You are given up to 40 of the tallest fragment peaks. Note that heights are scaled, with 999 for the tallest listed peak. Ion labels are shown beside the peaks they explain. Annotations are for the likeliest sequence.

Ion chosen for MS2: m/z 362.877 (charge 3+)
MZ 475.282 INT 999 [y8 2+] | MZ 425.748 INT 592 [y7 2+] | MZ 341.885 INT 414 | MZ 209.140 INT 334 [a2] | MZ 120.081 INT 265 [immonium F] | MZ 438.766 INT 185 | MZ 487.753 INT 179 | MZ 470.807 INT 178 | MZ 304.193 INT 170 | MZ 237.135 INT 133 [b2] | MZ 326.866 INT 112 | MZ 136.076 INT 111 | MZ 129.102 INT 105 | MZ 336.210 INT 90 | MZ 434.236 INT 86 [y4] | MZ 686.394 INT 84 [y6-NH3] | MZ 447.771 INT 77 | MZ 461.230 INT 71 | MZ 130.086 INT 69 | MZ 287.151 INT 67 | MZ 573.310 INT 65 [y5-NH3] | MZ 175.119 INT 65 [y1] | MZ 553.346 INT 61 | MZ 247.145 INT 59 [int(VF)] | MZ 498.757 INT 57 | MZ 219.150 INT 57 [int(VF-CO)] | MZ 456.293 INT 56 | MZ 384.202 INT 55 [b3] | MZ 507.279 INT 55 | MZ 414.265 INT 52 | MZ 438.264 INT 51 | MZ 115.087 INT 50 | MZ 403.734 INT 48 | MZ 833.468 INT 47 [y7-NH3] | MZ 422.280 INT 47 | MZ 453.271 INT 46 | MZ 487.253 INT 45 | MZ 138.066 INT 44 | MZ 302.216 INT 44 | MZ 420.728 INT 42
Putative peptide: HVFLRTTGR
Confidence in the match: 99%
Calculated monoisotopic mass: 1085.6094 Da | Bonds covered: 5 of 8 | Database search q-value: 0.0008 | From protein: Inositol 1,4,5-trisphosphate-gated calcium channel ITPR1 (ITPR1, Q14643) | Protein's organism: Homo sapiens | Precursor neutral mass: 1085.609 Da | Stretches of unproven order: L4-R5, T6-G8

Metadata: The sample was obtained from Homo sapiens. Sample conditions: strain: LP-1; material: cell line MHC class I immunopeptides; extract: 35% acetonitrile C18 elution. The samples were not digested with a protease. Instrument and fragmentation method: Q Exactive, HCD.